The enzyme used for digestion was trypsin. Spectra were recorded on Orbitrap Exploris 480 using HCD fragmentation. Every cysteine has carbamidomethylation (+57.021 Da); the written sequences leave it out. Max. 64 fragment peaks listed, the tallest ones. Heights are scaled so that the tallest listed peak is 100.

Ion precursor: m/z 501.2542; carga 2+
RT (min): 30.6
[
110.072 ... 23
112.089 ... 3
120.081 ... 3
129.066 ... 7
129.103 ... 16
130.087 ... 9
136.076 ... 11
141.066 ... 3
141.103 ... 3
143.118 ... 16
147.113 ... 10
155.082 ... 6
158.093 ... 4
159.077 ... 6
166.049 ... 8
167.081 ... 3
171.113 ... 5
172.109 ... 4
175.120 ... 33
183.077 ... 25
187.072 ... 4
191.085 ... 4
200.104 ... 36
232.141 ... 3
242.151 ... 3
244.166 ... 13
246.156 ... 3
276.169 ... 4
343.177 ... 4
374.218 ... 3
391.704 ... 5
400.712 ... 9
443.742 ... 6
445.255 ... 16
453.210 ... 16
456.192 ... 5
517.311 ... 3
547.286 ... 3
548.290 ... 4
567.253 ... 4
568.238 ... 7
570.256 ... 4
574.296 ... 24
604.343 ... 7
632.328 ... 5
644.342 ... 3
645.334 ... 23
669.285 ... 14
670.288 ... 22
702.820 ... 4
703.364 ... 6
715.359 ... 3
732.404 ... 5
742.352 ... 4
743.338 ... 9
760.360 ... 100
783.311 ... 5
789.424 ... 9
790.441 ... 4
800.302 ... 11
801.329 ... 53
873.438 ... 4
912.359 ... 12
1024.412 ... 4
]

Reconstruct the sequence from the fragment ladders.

The neutral mass of the precursor (m/z 501.2542, 2+) is 1000.494 Da.

The y-ion series, read from the C-terminus, with a start of 19.018 (water plus a proton):
y1 175.120: +156.102 = R
y2 246.156: +71.036 = A
y3 374.218: +128.062 = Q
y4 445.255: +71.037 = A
y5 574.296: +129.041 = E
y6 645.334: +71.038 = A
y7 760.360: +115.026 = a mass that would fit D
y8 873.438: +113.078 = L/I
Last y -> MH+ (whole peptide): 128.06 = perhaps Q, or A + G (order unknown)

b series, N-terminal residue first, counted from a proton (1.007):
b ion 129.066: +128.059 = perhaps Q, or A + G (order unknown)
b ion 242.151: +113.085 = L/I

Sequence with mass gaps: [128.059 Da]L[115.026 Da]AEAQAR. L stands for leucine or isoleucine, which have the same mass.

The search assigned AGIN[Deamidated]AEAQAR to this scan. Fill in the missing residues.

128.059 = AG (calculated 128.059)
115.026 = N[Deamidated] (calculated 115.027)
Calculated mass 1000.494 Da; observed 1000.494 Da.

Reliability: 0.99
Ion assignments: 175.120 (y_1), 246.156 (y_2), 374.218 (y_3), 445.255 (y_4), 574.296 (y_5), 645.334 (y_6), 760.360 (y_7), 873.438 (y_8), 129.066 (b_2), 242.151 (b_3), 158.093 (y_1-NH3), 742.352 (y_7-H2O), 743.338 (y_7-NH3), 112.089 (immonium R-NH3)